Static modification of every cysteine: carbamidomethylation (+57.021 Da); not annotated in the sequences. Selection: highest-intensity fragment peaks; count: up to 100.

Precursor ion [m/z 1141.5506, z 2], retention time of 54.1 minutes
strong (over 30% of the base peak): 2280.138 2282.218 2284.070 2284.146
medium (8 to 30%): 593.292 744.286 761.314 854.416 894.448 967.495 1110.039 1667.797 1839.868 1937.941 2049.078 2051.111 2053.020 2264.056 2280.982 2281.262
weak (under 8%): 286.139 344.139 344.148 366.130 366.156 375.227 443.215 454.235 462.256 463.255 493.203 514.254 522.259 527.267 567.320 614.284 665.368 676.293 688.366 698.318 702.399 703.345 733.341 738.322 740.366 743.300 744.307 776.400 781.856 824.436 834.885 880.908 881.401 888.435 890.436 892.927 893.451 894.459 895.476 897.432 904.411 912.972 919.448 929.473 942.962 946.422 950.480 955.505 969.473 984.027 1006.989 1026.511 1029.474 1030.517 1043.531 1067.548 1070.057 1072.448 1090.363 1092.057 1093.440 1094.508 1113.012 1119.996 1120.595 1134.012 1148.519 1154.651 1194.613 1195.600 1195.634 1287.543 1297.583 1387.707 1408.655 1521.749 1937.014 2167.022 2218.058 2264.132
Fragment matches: 375.227 y3, 462.256 y4, 593.292 y5, 740.366 y6, 854.416 y7, 967.495 y8, 1194.613 y10, 1521.749 y13, 1839.868 y16, 1026.511 y18++, 2167.022 y19, 344.148 b3, 443.215 b4, 614.284 b6, 761.314 b7, 950.480 y8-NH3, 743.300 b7-H2O, 744.286 b7-NH3, 1297.583 b12-H2O
Peptide: DDLVGNM[+15.9949]PTEQVINFMSVEK - confident
Mods: oxidation on M7 | Elemental formula: C97H156N24O35S2 | Monoisotopic mass: 2281.0606 Da | Mass error: +11.4 ppm | Explained intensity: 17% | Backbone bonds with an ion: 13 of 19 | Precursor neutral mass: 2281.087 Da | Order not shown by the fragments: G5-N6, P8-E10, Q11-V12, V18-K20

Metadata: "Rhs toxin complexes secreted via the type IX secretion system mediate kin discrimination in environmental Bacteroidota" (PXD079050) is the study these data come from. Source organism: Chryseobacterium nematophagum. Sample conditions: material: culture supernatant (secreted proteins); time: overnight culture; extract: TCA precipitation. Cleaved with trypsin. The data come from timsTOF HT.